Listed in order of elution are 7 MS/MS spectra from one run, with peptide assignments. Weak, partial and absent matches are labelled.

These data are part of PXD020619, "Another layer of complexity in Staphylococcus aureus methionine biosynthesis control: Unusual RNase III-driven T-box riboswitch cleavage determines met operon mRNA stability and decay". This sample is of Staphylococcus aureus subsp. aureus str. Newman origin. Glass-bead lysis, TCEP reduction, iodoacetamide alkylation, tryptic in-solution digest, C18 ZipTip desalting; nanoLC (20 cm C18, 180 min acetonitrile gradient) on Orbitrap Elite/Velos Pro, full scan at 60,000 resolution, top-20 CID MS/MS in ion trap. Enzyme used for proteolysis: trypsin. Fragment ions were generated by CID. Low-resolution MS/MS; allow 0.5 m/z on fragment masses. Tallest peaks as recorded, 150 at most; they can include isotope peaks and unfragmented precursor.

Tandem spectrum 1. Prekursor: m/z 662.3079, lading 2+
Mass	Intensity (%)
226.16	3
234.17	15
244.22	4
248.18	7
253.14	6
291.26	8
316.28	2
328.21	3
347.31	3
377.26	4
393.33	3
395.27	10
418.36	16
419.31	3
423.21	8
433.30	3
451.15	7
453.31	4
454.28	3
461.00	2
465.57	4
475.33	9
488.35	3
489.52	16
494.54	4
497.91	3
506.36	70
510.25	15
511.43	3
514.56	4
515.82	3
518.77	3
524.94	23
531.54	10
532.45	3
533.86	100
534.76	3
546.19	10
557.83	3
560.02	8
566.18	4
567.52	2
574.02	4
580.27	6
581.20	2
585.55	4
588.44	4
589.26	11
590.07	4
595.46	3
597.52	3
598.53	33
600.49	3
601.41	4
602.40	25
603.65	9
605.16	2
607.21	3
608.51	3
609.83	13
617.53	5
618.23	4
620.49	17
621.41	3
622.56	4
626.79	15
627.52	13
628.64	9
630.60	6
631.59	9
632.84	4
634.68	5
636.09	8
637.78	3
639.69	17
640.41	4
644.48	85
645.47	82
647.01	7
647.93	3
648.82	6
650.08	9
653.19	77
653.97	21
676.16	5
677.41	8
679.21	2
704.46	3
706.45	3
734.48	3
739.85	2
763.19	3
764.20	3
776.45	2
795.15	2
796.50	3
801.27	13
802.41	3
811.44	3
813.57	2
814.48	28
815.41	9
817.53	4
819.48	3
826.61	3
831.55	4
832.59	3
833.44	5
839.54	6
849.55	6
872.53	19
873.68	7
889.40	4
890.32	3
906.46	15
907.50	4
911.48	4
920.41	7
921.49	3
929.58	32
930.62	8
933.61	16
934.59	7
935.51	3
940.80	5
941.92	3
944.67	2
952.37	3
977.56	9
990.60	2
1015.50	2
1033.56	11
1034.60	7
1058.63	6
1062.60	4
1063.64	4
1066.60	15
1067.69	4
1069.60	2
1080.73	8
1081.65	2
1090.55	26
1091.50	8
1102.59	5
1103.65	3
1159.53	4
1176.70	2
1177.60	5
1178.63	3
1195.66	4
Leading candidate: not identified

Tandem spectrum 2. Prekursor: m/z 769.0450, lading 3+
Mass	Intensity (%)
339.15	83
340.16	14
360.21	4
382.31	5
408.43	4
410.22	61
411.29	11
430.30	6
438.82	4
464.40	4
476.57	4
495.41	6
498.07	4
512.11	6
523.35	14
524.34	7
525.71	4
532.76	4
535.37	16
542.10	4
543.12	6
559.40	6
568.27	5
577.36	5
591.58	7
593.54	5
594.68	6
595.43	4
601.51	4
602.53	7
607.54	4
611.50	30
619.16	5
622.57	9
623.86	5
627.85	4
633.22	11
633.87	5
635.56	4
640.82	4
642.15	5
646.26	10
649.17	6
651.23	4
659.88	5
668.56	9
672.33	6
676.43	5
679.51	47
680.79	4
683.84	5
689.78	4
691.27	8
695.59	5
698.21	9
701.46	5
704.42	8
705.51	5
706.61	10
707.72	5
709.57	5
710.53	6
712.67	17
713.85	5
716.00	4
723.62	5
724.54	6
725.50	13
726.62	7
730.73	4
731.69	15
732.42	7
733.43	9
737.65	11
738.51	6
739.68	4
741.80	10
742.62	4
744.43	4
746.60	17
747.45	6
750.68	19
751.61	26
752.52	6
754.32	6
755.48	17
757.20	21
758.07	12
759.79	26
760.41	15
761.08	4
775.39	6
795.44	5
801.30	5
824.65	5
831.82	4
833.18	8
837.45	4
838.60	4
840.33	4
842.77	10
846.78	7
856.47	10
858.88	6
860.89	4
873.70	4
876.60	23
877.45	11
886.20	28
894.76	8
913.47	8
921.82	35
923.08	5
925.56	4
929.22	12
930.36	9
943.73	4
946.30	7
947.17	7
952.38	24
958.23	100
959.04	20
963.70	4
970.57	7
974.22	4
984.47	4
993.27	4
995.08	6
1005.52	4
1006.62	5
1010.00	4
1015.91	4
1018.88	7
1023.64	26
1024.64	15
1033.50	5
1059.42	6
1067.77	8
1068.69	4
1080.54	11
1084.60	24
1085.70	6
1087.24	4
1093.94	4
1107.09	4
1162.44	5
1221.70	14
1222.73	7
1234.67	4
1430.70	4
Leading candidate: (cam)-IGVHASSFNNPTFTEEQNKK, probability 0.60; else IGVH(cam)ASSFNNPTFTEEQNKK, probability 0.25
Annotated peaks, taking the likeliest candidate:
646.26 y5
775.39 y6 +E
876.60 y7 +T
1023.64 y8 +F
1221.70 y10 +PT
611.50 y10²⁺
668.56 y11²⁺ +N
725.50 y12²⁺ +N
842.77 y14²⁺ +SF
921.82 y16²⁺ +AS
712.67 y19³⁺ +GVH
464.40 b4
535.37 b5 +A
622.57 b6 +S
709.57 b7 +S
856.47 b8 +F
970.57 b9 +N
1084.60 b10 +N
706.61 b13-H2O²⁺ or y19-H2O³⁺
886.20 y15²⁺ or b16-H2O²⁺
877.45 y7 iso1
1024.64 y8 iso1
1085.70 b10 iso1
1222.73 y10 iso1

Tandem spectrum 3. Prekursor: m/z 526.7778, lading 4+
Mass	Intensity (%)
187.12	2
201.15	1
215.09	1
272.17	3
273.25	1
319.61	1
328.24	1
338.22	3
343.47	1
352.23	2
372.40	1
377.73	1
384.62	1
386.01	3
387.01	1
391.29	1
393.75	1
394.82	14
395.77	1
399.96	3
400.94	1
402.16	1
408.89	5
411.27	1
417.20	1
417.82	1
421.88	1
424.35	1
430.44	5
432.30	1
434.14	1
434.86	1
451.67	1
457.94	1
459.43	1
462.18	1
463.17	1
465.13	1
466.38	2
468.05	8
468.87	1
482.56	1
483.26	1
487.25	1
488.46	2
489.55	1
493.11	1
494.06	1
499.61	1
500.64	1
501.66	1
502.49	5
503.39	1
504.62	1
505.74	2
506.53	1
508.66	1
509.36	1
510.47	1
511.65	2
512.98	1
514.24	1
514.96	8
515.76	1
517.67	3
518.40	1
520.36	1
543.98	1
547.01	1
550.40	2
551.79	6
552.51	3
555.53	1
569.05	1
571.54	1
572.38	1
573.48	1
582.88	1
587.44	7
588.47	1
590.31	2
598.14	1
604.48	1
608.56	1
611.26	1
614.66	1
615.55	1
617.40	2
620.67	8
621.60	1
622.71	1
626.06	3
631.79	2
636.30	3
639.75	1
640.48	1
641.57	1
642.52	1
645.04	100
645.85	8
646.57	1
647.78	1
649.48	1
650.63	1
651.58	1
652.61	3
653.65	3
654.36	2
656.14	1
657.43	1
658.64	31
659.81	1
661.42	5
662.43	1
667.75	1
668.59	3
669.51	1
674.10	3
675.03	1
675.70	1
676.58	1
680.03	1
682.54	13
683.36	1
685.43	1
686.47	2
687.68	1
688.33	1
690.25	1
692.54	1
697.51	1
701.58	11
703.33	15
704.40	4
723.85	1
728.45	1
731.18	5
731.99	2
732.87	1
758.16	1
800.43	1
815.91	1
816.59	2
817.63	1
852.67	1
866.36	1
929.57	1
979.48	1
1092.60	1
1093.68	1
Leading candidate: MNKTDLIN(deam)AVAEQADLTKK, probability 0.90; else MNKTDLINAVAEQ(deam)ADLTKK, probability 0.05
Modifications: deamidation on N8
Explained intensity: 46%
Annotated peaks, taking the likeliest candidate:
338.22 y6²⁺
645.04 y12²⁺
430.44 y12³⁺
701.58 y13²⁺ +I
468.05 y13³⁺
658.64 y18³⁺
703.33 b6
352.23 b6²⁺
408.89 b7²⁺ +I
466.38 b8²⁺ +N(deam)
704.40 b6 iso1

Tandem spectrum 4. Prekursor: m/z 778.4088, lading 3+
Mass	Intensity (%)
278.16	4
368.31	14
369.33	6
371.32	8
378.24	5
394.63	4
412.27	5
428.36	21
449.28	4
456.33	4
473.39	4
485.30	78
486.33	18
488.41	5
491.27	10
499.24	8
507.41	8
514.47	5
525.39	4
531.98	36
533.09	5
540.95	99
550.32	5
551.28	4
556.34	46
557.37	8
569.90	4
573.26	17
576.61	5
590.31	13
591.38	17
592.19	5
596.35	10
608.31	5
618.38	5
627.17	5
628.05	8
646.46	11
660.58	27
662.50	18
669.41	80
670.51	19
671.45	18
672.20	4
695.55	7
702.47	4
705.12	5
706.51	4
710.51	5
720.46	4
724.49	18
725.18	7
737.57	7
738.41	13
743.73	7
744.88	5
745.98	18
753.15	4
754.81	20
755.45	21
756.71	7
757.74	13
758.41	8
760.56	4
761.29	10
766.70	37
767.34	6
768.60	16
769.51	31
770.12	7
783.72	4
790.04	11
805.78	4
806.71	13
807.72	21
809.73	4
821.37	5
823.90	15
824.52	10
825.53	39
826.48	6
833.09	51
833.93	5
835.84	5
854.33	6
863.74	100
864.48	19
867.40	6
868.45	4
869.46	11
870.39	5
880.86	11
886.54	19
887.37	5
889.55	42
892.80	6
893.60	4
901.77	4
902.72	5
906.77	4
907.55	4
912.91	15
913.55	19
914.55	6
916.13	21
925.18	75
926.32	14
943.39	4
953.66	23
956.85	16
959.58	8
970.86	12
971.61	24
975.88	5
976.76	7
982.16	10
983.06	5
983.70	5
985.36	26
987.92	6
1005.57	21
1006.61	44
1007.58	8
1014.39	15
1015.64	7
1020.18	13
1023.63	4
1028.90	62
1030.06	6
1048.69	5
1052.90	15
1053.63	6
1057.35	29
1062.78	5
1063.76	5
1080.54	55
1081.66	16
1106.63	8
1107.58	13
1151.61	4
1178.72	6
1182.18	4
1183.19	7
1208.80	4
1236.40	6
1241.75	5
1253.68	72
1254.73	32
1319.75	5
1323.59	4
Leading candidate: (cam)-YGSGSVFMKPAAPGTGVIAGGPVR, probability 0.40; else none of these, probability 0.60
Annotated peaks:
371.32 y3 +PVR
428.36 y4 +G
485.30 y5 +G
556.34 y6 +A
669.41 y7 +I
768.60 y8 +V
825.53 y9 +G
540.95 y12²⁺ +PGT
1151.61 y13 +A
1319.75 y15 +PA
660.58 y15²⁺
724.49 y16²⁺ +K
790.04 y17²⁺ +M
863.74 y18²⁺ +F
912.91 y19²⁺ +V
956.85 y20²⁺ +S
985.36 y21²⁺ +G
1028.90 y22²⁺ +S
1057.35 y23²⁺ +G
278.16 b2 +(cam)-YG
608.31 b6
886.54 b8 +FM
1014.39 b9 +K
1253.68 b12 +PAA
754.81 b15²⁺ +PGT
833.09 b17²⁺ +GV
889.55 b18²⁺ +I
925.18 b19²⁺ +A
953.66 b20²⁺ +G
982.16 b21²⁺ +G
491.27 b5-H2O
590.31 b6-H2O
745.98 b15-H2O²⁺
823.90 b17-H2O²⁺
916.13 b19-H2O²⁺
1080.54 y12 or b23²⁺
486.33 y5 iso1
557.37 y6 iso1
670.51 y7 iso1
826.48 y9 iso1
887.37 b8 iso1
1254.73 b12 iso1

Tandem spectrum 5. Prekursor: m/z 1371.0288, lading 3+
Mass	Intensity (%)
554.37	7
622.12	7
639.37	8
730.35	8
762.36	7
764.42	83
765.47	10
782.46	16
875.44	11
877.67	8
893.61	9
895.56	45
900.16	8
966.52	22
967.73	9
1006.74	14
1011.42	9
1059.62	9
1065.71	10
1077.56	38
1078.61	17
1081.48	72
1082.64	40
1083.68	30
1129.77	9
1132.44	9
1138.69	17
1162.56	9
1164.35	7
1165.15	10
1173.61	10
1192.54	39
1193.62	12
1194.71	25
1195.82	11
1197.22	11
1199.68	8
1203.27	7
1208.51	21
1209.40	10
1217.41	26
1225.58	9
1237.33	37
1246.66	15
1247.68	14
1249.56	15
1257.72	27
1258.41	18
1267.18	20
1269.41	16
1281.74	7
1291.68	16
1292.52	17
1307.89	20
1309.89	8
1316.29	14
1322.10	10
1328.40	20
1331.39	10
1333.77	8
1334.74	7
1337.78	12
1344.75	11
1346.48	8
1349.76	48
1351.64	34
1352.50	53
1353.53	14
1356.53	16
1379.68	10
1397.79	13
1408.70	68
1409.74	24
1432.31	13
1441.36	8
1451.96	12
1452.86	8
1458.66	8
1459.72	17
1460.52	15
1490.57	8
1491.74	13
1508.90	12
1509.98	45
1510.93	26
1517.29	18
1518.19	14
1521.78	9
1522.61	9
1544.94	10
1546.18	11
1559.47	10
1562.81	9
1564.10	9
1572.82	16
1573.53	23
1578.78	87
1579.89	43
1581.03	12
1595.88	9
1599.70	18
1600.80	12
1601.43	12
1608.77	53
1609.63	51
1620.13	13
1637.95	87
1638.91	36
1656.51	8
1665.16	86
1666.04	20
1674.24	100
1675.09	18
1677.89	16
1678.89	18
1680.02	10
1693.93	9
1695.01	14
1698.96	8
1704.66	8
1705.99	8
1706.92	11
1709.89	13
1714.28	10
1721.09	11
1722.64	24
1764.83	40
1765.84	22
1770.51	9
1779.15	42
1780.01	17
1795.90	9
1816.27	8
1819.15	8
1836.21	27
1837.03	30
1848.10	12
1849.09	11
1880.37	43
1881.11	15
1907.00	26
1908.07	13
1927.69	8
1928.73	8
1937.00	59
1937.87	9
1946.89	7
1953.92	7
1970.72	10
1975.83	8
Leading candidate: THLSDLDIAN(deam)QSTLQPIKDIAASVGISEDALEPYGHYK, probability 0.70; else THLSDLDIANQSTLQ(deam)PIKDIAASVGISEDALEPYGHYK, probability 0.10; else THLSDLDIANQSTLQPIKDIAASVGISEDALEPYGHYK at M+1, probability 0.05; else THLSDLDIANQ(deam)STLQPIKDIAASVGISEDALEPYGHYK, probability 0.05
Annotated peaks, taking the likeliest candidate:
764.42 y6
1077.56 y9 +ALE
1192.54 y10 +D
1408.70 y12 +SE
1521.78 y13 +I
1578.78 y14 +G
1677.89 y15 +V
1764.83 y16 +S
1907.00 y18 +AA
1237.33 y23²⁺
1573.53 y29²⁺
1608.77 y30²⁺ +A
1779.15 y33²⁺ +LDI
1880.37 y35²⁺ +SD
1937.00 y36²⁺ +L
554.37 b5
782.46 b7 +LD
895.56 b8 +I
966.52 b9 +A
1081.48 b10 +N(deam)
1138.69 b21²⁺
1267.18 b24²⁺ +ASV
1352.50 b26²⁺ +GI
1674.24 b32²⁺
875.44 y7-H2O
1656.51 y31-H2O²⁺
1379.68 b13-H2O
1129.77 b21-H2O²⁺
1508.90 b29-H2O²⁺
639.37 a6
765.47 y6 iso1
1078.61 y9 iso1
1082.64 b10 iso1
1193.62 y10 iso1
1409.74 y12 iso1
1522.61 y13 iso1
1579.89 y14 iso1
1678.89 y15 iso1
1765.84 y16 iso1
1908.07 y18 iso1

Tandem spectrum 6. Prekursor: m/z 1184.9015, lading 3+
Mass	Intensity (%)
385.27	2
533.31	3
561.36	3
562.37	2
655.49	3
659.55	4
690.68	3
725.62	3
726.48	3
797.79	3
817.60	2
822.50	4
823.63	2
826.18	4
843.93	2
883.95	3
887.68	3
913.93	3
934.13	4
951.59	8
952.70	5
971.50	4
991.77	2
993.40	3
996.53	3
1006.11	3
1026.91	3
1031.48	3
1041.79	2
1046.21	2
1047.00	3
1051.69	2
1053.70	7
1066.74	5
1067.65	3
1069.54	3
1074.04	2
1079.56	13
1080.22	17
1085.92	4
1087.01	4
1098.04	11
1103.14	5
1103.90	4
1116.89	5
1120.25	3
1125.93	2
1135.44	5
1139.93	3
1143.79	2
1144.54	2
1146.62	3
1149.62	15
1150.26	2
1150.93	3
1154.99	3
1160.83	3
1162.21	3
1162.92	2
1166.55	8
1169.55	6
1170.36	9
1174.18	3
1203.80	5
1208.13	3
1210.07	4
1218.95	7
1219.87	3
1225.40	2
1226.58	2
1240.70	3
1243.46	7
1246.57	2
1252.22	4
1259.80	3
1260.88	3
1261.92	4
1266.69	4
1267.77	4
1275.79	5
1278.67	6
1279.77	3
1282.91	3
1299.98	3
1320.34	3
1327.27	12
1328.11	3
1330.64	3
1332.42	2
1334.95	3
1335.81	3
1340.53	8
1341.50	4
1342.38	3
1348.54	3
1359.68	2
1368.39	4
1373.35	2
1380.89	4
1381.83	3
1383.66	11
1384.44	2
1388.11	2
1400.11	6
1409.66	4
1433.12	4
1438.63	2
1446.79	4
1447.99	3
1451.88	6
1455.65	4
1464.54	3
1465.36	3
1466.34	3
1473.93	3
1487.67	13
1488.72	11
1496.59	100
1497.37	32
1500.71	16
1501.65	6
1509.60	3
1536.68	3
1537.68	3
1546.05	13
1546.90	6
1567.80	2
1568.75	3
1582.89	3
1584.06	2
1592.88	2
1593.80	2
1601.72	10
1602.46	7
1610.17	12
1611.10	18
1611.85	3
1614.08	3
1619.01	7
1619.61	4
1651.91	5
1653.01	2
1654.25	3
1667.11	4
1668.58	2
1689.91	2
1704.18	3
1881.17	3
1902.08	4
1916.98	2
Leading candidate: FK(cm)EVPELTDEIANELDAEANTVDEYKENLR, probability 0.70; else none of these, probability 0.30
Annotated peaks:
822.50 y6
1266.69 y10
1651.91 y14
1496.59 y26²⁺
1546.05 y27²⁺ +V
1610.17 y28²⁺ +E
1246.57 b10
1359.68 b11 +I
1487.67 y26-NH3²⁺ or y26-H2O²⁺
1601.72 y28-NH3²⁺ or y28-H2O²⁺
823.63 y6 iso1
1653.01 y14 iso1

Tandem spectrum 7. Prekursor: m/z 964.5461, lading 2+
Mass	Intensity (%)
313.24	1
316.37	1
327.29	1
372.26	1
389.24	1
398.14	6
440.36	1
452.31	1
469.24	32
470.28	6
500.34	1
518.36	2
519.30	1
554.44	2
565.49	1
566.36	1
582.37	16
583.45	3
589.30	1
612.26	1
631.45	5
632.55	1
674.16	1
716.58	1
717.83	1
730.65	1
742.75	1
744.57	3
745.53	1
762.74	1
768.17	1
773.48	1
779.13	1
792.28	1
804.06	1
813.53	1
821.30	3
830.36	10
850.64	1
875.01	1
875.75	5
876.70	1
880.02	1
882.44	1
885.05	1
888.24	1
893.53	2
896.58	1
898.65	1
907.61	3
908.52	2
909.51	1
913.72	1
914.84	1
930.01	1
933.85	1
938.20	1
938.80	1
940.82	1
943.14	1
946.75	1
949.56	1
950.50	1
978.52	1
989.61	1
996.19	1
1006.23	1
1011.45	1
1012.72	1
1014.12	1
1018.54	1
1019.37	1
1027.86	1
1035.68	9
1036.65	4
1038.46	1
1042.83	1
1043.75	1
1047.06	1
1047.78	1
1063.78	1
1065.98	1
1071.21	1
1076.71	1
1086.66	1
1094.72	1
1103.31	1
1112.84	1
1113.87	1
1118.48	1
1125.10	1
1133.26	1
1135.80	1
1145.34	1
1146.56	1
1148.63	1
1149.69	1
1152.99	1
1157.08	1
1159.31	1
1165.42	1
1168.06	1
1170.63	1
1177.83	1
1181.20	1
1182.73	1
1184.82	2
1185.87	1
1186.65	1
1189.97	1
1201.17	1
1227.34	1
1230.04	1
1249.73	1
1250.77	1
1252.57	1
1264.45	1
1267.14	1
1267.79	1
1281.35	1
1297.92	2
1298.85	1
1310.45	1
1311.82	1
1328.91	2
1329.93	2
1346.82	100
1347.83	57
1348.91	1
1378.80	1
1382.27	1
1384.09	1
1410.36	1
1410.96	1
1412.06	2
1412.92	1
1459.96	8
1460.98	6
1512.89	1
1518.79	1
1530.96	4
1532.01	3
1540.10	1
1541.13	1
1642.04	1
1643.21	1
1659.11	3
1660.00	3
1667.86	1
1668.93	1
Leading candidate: (cam)-IVQALPTIQYIIEQGGK, probability 0.70; else none of these, probability 0.30
Annotated peaks:
518.36 y5
631.45 y6 +I
744.57 y7 +I
907.61 y8 +Y
1035.68 y9 +Q
1346.82 y12 +PTI
1459.96 y13 +L
1530.96 y14 +A
1659.11 y15 +Q
830.36 y15²⁺
469.24 b4
582.37 b5 +L
1184.82 b10
1328.91 y12-H2O
1329.93 y12-NH3
821.30 y15-H2O²⁺
875.75 b8-H2O
470.28 b4 iso1
519.30 y5 iso1
583.45 b5 iso1
632.55 y6 iso1
745.53 y7 iso1
876.70 b8-H2O iso1
908.52 y8 iso1
1036.65 y9 iso1
1185.87 b10 iso1
1347.83 y12 iso1
1460.98 y13 iso1
1532.01 y14 iso1
1660.00 y15 iso1